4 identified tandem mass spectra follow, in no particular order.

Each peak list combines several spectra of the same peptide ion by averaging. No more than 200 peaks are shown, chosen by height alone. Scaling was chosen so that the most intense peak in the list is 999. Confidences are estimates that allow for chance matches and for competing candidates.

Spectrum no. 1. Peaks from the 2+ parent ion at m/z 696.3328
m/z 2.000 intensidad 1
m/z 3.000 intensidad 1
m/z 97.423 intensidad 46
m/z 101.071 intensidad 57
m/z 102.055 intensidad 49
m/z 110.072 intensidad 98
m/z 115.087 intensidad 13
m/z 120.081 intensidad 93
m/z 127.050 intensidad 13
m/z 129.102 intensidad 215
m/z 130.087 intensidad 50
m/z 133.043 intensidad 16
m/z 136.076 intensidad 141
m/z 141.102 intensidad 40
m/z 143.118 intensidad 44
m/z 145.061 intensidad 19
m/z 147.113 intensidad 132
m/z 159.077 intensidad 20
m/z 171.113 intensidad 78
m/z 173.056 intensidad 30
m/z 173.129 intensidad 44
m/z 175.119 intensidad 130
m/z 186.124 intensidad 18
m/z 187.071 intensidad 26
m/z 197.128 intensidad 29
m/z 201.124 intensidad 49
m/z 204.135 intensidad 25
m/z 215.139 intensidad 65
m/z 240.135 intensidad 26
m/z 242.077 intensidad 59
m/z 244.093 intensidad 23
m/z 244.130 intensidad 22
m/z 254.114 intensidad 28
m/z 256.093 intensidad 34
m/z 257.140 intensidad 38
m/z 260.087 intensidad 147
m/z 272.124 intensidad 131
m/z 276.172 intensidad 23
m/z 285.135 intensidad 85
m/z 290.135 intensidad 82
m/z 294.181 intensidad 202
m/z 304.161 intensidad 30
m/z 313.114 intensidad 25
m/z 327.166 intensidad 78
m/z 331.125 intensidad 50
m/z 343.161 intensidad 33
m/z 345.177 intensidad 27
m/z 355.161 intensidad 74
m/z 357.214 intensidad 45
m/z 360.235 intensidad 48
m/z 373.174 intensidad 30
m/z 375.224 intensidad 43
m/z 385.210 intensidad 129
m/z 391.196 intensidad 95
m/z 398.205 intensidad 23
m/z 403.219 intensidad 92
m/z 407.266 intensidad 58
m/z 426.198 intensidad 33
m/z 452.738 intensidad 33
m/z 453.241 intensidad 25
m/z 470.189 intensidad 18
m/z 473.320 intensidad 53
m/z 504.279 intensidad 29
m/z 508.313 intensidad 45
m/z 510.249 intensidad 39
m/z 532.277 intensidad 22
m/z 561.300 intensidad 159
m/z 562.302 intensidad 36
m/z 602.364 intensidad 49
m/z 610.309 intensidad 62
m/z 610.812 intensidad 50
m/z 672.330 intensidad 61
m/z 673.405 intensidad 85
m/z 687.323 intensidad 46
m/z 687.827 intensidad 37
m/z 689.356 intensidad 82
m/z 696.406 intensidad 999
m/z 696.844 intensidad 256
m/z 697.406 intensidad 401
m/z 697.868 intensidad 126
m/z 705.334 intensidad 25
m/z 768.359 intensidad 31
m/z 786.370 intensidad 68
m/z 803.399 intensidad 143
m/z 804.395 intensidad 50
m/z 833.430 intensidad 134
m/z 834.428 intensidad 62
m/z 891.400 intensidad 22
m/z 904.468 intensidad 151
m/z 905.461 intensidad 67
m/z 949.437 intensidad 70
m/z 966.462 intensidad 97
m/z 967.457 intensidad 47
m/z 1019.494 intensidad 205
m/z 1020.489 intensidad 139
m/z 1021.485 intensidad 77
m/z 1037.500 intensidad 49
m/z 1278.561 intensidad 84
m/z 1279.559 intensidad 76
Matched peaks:
  147.113 y1 +K
  360.235 y3 +GR
  473.320 y4 +L
  602.364 y5 +E
  673.405 y6 +A
  833.430 y7 +C[+57.0215]
  904.468 y8 +A
  452.738 y8^2+
  1019.494 y9 +D
  510.249 y9^2+
  610.309 y11^2+ +SL
  173.056 b2 +GD
  260.087 b3 +S
  373.174 b4 +L
  129.102 y1-H2O
  130.087 y1-NH3
  242.077 b3-H2O
  355.161 b4-H2O
  470.189 b5-H2O
  145.061 a2
  345.177 a4
  687.323 p-H2O^2+
  102.055 Imm-E
  133.043 Imm-C(cam)
  453.241 y8^2+ iso1
  610.812 y11^2+ iso1
  687.827 p-H2O^2+ iso1
  834.428 y7 iso1
  905.461 y8 iso1
  1020.489 y9 iso1
  1021.485 y9 iso2
Call: GDSLDAC[+57.0215]AELGRK
Est. probability: 0.99
Other candidates: nothing close
PTMs: carbamidomethylation on C7
Backbone bonds with an ion: 10 of 12

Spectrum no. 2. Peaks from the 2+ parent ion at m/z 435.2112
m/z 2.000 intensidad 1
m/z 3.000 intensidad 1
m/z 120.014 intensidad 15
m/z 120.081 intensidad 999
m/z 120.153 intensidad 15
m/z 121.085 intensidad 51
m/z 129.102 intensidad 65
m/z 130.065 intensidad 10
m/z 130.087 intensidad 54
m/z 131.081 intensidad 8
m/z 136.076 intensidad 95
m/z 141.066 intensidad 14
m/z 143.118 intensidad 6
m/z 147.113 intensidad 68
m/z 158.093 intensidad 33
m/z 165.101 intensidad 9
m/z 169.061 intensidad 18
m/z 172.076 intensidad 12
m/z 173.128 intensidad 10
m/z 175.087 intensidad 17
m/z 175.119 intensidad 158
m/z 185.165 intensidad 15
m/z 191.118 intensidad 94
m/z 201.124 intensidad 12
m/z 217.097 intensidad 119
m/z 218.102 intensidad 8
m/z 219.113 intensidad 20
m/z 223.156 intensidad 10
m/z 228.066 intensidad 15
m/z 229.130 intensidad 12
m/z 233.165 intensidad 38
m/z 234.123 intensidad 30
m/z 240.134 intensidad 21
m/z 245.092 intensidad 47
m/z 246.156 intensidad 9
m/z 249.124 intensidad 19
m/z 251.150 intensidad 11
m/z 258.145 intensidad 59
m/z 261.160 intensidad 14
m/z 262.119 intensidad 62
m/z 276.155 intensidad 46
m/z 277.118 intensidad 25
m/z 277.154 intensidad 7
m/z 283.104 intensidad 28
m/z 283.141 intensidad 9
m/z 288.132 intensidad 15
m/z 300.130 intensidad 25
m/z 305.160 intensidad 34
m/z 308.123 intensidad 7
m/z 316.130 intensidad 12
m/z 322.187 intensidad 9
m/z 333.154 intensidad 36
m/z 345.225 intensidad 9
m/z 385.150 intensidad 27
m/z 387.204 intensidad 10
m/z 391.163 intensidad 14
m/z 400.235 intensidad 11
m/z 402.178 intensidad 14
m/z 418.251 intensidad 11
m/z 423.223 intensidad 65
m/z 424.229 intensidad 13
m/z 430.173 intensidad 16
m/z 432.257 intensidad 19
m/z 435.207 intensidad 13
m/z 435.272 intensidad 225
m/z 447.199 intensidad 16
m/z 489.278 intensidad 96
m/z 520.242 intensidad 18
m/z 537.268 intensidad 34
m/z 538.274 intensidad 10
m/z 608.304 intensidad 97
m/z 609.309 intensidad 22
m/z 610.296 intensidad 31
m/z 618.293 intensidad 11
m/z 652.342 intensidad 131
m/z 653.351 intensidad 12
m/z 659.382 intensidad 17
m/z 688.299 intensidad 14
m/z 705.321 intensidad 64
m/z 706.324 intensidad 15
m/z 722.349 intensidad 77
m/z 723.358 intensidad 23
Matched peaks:
  147.113 y1 +K
  276.155 y2 +E
  423.223 y3 +F
  537.268 y4 +N
  608.304 y5 +A
  722.349 y6 +N
  262.119 b2 +FN
  333.154 b3 +A
  447.199 b4 +N
  129.102 y1-H2O
  130.087 y1-NH3
  258.145 y2-H2O
  520.242 y4-NH3
  245.092 b2-NH3
  316.130 b3-NH3
  430.173 b4-NH3
  234.123 a2
  305.160 a3
  435.207 p^2+
  249.124 int. FE-CO
  277.118 int. FE
  300.130 int. NAN
  391.163 int. NFE
  120.081 Imm-F
  121.085 Imm-F iso1
  277.154 y2 iso1
  424.229 y3 iso1
  538.274 y4 iso1
  609.309 y5 iso1
  723.358 y6 iso1
Call: FNANFEK
Est. probability: 0.99
Other candidates: nothing close
PTMs: none
Backbone bonds with an ion: 6 of 6

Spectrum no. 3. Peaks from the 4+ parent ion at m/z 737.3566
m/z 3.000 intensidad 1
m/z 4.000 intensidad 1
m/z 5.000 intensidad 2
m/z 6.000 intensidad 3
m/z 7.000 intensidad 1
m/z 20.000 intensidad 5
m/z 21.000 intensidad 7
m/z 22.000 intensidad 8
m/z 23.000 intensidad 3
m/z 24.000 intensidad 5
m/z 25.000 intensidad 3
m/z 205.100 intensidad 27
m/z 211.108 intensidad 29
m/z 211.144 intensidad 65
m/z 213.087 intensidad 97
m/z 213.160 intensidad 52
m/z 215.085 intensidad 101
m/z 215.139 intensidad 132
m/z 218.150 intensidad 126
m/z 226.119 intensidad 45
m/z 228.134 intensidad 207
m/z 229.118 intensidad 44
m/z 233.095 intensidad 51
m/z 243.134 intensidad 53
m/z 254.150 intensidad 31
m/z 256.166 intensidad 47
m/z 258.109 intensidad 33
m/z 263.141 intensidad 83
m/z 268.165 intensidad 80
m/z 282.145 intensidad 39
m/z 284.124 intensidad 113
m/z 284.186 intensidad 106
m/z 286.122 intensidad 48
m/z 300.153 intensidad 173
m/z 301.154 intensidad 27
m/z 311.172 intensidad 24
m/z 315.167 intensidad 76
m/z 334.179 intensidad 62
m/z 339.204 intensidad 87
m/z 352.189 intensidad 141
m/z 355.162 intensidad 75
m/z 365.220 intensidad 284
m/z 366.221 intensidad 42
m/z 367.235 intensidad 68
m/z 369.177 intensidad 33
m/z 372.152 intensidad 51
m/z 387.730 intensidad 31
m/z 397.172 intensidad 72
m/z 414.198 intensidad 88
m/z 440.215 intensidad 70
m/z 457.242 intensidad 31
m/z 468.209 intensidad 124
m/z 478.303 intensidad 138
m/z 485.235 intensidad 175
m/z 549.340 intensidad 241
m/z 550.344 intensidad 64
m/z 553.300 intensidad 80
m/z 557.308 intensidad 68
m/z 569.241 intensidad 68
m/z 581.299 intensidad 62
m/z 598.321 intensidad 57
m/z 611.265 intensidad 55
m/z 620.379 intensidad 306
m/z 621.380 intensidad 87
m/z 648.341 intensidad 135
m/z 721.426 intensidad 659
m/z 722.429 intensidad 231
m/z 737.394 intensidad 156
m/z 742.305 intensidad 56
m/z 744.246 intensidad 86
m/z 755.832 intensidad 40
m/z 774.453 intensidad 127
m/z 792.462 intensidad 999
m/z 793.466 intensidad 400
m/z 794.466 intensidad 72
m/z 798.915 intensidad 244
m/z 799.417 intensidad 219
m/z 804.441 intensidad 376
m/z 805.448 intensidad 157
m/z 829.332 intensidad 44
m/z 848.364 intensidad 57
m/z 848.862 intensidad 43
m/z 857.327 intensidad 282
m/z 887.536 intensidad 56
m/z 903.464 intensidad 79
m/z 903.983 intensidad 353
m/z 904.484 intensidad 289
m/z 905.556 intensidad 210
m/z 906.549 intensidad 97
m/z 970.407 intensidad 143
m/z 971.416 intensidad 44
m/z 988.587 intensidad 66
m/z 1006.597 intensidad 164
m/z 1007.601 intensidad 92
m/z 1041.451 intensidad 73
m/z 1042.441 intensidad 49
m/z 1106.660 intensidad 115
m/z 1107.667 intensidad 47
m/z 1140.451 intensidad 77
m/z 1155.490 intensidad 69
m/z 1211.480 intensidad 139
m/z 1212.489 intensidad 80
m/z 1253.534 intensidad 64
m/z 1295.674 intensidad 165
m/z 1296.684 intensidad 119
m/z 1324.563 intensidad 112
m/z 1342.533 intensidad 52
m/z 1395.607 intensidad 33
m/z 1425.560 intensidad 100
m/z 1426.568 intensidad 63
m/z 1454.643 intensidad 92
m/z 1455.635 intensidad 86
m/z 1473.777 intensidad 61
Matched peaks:
  218.150 y2 +AK
  365.220 y3 +F
  478.303 y4 +L
  549.340 y5 +A
  620.379 y6 +A
  721.426 y7 +T
  792.462 y8 +A
  905.556 y9 +I
  1006.597 y10 +T
  300.153 b3 +GEL
  414.198 b4 +N
  485.235 b5 +A
  598.321 b6 +I
  1342.533 b12
  774.453 y8-H2O
  387.730 y8-H2O^2+
  887.536 y9-H2O
  988.587 y10-H2O
  1473.777 y15-H2O
  282.145 b3-H2O
  397.172 b4-NH3
  468.209 b5-NH3
  457.242 a5
  205.100 int. MT-CO
  211.144 int. IP
  213.087 int. PD
  215.085 int. MT-H2O
  215.139 int. TI
  228.134 int. LN
  229.118 int. ID
  233.095 int. MT
  243.134 int. EL
  256.166 int. AAL
  258.109 int. DAA
  284.124 int. PDA
  315.167 int. ATAA
  355.162 int. PDAA
  301.154 b3 iso1
  366.221 y3 iso1
  550.344 y5 iso1
  621.380 y6 iso1
  722.429 y7 iso1
  793.466 y8 iso1
  794.466 y8 iso2
  906.549 y9 iso1
  1007.601 y10 iso1
Call: GELNAIDMDMN[+0.9840]HIPDAAMTIATAALFAK
Est. probability: 0.99
Other candidates: nothing close
PTMs: deamidation on N11
Backbone bonds with an ion: 14 of 27

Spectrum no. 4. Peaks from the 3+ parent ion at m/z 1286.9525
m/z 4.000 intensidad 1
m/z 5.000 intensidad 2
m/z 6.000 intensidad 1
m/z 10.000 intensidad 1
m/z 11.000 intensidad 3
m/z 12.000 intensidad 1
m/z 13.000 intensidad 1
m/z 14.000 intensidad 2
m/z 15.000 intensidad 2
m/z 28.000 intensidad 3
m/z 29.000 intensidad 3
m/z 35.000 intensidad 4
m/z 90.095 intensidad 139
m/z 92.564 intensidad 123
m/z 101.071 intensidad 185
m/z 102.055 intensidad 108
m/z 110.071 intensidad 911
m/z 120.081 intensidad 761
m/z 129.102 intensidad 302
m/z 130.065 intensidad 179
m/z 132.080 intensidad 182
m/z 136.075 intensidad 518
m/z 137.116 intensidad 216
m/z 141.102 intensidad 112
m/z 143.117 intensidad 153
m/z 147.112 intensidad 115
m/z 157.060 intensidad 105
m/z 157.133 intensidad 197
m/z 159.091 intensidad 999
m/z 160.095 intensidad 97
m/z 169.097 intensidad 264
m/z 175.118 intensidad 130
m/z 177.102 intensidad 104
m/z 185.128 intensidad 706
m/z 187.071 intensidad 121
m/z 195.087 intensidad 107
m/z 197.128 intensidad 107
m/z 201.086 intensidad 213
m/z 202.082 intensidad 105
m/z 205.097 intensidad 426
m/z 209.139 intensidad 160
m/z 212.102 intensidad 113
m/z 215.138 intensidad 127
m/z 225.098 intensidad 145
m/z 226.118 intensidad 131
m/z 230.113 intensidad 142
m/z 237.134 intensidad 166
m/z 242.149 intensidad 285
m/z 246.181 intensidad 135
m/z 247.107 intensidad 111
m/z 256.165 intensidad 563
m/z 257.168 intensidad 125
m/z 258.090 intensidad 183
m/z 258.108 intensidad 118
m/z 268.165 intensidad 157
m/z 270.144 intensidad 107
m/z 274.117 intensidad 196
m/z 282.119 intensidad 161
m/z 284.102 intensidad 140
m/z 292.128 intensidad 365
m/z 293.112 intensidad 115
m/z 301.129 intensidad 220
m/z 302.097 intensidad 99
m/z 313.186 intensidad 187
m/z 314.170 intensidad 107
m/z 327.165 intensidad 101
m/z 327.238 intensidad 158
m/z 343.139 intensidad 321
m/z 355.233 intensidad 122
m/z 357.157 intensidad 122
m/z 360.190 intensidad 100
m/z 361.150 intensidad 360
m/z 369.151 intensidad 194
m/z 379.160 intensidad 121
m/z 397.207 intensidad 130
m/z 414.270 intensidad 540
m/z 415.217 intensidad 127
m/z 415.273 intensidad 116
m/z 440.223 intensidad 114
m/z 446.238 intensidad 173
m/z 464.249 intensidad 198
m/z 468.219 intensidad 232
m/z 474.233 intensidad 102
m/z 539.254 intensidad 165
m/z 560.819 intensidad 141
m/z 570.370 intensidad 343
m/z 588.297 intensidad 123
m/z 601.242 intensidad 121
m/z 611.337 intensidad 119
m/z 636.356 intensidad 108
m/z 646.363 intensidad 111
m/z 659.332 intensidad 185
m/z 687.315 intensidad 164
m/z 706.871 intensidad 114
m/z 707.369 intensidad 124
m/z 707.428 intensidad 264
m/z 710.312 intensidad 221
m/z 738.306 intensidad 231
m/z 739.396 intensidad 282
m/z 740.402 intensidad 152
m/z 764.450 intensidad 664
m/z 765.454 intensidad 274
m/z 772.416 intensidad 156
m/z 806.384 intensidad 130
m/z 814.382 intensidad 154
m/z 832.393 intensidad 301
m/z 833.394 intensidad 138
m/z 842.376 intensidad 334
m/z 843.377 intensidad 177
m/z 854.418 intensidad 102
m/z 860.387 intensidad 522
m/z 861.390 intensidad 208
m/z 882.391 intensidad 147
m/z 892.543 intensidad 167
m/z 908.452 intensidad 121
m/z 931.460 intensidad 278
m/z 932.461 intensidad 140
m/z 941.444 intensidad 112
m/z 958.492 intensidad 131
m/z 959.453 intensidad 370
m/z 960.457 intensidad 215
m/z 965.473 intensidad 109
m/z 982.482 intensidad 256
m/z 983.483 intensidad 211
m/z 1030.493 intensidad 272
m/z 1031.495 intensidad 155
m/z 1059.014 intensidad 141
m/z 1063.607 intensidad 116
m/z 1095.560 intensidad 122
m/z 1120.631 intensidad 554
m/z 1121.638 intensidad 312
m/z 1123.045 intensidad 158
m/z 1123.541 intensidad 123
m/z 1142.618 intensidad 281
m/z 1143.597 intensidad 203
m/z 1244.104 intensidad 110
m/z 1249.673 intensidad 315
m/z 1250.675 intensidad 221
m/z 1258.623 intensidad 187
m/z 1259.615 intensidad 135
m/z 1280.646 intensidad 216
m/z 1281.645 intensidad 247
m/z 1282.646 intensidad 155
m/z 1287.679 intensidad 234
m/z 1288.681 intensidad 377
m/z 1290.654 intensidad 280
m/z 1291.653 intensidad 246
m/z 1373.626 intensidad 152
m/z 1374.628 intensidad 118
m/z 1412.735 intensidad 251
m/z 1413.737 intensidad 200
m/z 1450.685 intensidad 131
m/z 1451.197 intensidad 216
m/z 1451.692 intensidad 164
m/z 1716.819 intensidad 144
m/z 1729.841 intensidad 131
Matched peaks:
  147.112 y1 +K
  246.181 y2 +V
  414.270 y4 +PA
  570.370 y5 +R
  707.428 y6 +H
  764.450 y7 +G
  892.543 y8 +K
  1063.607 y10 +GN
  1120.631 y11 +G
  560.819 y11^2+
  1249.673 y12 +E
  1412.735 y13 +Y
  706.871 y13^2+
  908.452 y17^2+
  1450.685 y27^2+
  205.097 b2 +FG
  292.128 b3 +S
  379.160 b4 +S
  860.387 b9
  959.453 b10 +V
  1030.493 b11 +A
  1373.626 b14 +IDD
  687.315 b14^2+
  129.102 y1-H2O
  274.117 b3-H2O
  361.150 b4-H2O
  474.233 b5-H2O
  842.376 b9-H2O
  941.444 b10-H2O
  177.102 a2
  832.393 a9
  931.460 a10
  141.102 int. PA-CO
  157.133 int. AI-CO
  169.097 int. PA
  185.128 int. AI
  187.071 int. EG
  195.087 int. GH
  202.082 int. NS
  209.139 int. HV-CO
  212.102 int. TQ-H2O
  225.098 int. SH
  230.113 int. TQ
  237.134 int. HV
  258.108 int. EGA
  268.165 int. PAV
  282.119 int. GSH
  293.112 int. YE
  301.129 int. WN
  369.151 int. SGSH
  101.071 Imm-Q
  102.055 Imm-E
  110.071 Imm-H
  120.081 Imm-F
  136.075 Imm-Y
  159.091 Imm-W
  160.095 Imm-W iso1
  415.273 y4 iso1
  707.369 y13^2+ iso1
  765.454 y7 iso1
  833.394 a9 iso1
  843.377 b9-H2O iso1
  861.390 b9 iso1
  932.461 a10 iso1
  960.457 b10 iso1
  1031.495 b11 iso1
  1121.638 y11 iso1
  1250.675 y12 iso1
  1374.628 b14 iso1
  1413.737 y13 iso1
  1451.197 y27^2+ iso1
  1451.692 y27^2+ iso2
Call: FGSSISGSHVAIDDIEGAWNSSTQYEGGNKGHRPAVK
Est. probability: 0.99
Other candidates: nothing close
PTMs: none
Backbone bonds with an ion: 19 of 36

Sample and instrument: Sample source (organism): Escherichia coli. Fragmentation: HCD.